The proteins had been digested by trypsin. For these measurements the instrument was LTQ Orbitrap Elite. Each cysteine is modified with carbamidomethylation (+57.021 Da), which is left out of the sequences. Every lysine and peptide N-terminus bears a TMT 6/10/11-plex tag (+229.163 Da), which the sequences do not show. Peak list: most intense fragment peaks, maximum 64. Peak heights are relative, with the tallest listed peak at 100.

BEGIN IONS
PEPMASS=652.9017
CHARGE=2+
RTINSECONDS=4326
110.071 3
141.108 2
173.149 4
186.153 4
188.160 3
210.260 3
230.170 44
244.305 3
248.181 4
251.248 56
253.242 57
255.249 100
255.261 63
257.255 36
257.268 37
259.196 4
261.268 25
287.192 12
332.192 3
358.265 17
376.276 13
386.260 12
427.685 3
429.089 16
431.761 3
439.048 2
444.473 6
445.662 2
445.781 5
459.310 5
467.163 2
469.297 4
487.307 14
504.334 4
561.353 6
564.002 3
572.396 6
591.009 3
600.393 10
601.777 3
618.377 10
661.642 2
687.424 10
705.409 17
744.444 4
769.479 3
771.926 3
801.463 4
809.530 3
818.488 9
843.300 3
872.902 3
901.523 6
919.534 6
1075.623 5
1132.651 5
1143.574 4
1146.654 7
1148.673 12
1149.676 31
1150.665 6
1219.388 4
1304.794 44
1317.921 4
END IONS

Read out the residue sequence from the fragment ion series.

The precursor, m/z 652.9017 with charge state 2+, has neutral mass 1303.789 Da.

For the y series, read from the C-terminus and start from water plus a proton (19.018):
y1 376.276: +357.258 = K(+229.16)
y2 504.334: +128.058 = Q
y3 561.353: +57.019 = G
y4 618.377: +57.024 = G
y5 705.409: +87.032 = S
y6 818.488: +113.079 = L/I
y7 919.534: +101.046 = T
Gap from the last y ion to MH+: 385.26 = a gap consistent with R, or G + V, after taking off the terminal +229.16

b series, N-terminal end first, starting from the mass of a proton (1.007):
b1 287.192: +286.185 = G with the terminal +229.16
b2 386.260: +99.068 = V
b3 487.307: +101.047 = T
b4 600.393: +113.086 = L/I
b5 687.424: +87.031 = S
b6 744.444: +57.020 = G
b7 801.463: +57.019 = G
Gap from the last b ion to MH+ - H2O: 485.32 = a gap consistent with K(+229.16) + Q

Matched to GVTLSGGQK, 1303.787 Da calc. The ladders do not distinguish L from I.

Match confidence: 0.99
Peak assignments: whole tag at 230.170; a1 at 259.196; b1 at 287.192; a2 at 358.265; y1 at 376.276; b2 at 386.260; a3 at 459.310; b3-H2O at 469.297; b3 at 487.307; y2 at 504.334; y3 at 561.353; a4 at 572.396; b4 at 600.393; y4 at 618.377; b5 at 687.424; y5 at 705.409; b6 at 744.444; b7 at 801.463; y6 at 818.488; y7-H2O at 901.523; y7 at 919.534; precursor at 1304.794